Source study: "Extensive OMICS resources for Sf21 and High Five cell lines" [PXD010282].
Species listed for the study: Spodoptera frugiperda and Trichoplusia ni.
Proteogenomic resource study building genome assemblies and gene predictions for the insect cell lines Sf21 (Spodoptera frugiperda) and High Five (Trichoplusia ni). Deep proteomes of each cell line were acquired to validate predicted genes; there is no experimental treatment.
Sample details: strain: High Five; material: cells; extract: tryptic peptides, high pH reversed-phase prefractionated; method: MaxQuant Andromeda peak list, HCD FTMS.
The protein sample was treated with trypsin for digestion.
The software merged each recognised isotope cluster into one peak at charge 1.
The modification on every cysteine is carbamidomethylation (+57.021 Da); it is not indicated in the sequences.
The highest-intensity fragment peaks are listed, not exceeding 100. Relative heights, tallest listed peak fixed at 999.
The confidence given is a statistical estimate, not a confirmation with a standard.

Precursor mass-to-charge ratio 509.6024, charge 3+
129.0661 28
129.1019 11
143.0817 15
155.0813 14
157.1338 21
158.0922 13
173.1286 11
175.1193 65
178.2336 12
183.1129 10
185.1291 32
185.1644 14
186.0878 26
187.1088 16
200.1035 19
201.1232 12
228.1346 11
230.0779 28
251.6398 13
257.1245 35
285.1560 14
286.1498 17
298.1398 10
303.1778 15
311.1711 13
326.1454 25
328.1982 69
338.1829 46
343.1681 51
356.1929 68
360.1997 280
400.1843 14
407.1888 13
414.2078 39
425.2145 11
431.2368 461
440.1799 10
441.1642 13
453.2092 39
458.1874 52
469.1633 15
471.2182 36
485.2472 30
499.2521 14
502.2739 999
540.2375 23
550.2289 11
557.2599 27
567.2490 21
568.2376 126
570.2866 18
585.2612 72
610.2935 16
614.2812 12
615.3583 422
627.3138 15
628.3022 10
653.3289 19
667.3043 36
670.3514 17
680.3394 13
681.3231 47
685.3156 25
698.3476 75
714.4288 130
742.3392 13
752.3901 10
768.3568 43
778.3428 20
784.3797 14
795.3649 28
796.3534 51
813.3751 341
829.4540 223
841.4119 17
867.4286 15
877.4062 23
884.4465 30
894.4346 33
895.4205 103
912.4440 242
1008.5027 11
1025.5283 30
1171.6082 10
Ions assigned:
175.1193: y1 +R
303.1778: y2 +Q
360.1997: y3 +G
431.2368: y4 +A
502.2739: y5 +A
251.6398: y5^2
615.3583: y6 +I
714.4288: y7 +V
829.4540: y8 +D
1171.6082: y11 +DNI
129.0661: b2 +AG
200.1035: b3 +A
257.1245: b4 +G
356.1929: b5 +V
471.2182: b6 +D
585.2612: b7 +N
698.3476: b8 +I
813.3751: b9 +D
912.4440: b10 +V
1025.5283: b11 +I
158.0922: y1-NH3
286.1498: y2-NH3
414.2078: y4-NH3
485.2472: y5-NH3
338.1829: b5-H2O
453.2092: b6-H2O
567.2490: b7-H2O
568.2376: b7-NH3
680.3394: b8-H2O
681.3231: b8-NH3
795.3649: b9-H2O
796.3534: b9-NH3
894.4346: b10-H2O
895.4205: b10-NH3
1008.5027: b11-NH3
328.1982: a5
670.3514: a8
884.4465: a10
143.0817: internal-AA
157.1338: internal-IA-CO
185.1291: internal-IA
186.0878: internal-GQ
228.1346: internal-NI
230.0779: internal-DN
285.1560: internal-GAGV
458.1874: internal-DNID
Proposed sequence: AGAGVDNIDVIAAGQR (confident)
Chemical formula: C63H107N21O23 | Monoisotopic mass: 1525.7849 Da | Error: +0.3 ppm | Matched intensity: 87% | Bonds covered: 14 of 15 | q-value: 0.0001 | Source protein: D-3-phosphoglycerate dehydrogenase (LOC113496177, A0A7E5VS83) | Taxon: Trichoplusia ni